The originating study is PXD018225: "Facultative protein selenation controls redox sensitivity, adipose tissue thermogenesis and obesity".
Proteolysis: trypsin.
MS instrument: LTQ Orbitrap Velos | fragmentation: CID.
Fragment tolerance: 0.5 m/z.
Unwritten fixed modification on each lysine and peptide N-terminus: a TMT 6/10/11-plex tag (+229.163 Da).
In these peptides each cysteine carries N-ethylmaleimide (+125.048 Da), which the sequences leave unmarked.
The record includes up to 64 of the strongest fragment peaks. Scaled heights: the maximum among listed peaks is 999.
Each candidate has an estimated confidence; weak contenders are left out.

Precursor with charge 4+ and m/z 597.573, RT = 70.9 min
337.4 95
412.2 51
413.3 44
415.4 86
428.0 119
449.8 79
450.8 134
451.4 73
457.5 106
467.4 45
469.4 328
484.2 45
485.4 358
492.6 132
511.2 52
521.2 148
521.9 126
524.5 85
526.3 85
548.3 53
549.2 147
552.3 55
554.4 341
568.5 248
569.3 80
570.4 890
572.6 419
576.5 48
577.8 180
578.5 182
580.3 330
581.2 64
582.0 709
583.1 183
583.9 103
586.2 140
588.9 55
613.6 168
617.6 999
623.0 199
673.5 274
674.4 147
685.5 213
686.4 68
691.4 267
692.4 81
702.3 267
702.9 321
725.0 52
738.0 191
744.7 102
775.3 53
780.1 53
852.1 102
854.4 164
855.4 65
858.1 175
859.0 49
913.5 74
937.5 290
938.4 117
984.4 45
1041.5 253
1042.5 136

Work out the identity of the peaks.
617.6 y9^2 | 582.0 y8^2 | 673.5 y4 | 702.3 y11^2 | 1041.5 b7 | 568.5 y13^3 or b3-H2O | 685.5 b4 | 738.0 y12^2 | 577.8 b8^2 | 858.1 b13^2 | 613.6 b9^2 | 674.4 y4 M+1 | 586.2 b3 | 1042.5 b7 M+1 | 744.7 b11^2 | 852.1 y13^2 | 337.4 y4^2 | 415.4 y5^2 | 524.5 y7^2 | 449.8 y10^3 | 913.5 b5 | 686.4 b4 M+1 | 780.1 b12^2 | 412.2 y9^3 | 576.5 y3 | 984.4 b6

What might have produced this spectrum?
WGLVCAGLADM[+15.9949]ARPAEK [confident, 99%]

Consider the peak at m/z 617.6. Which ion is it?
The ion y9^2 gives the peak at m/z 617.6; it corresponds to the last 9 residues (ADMARPAEK), charge 2+.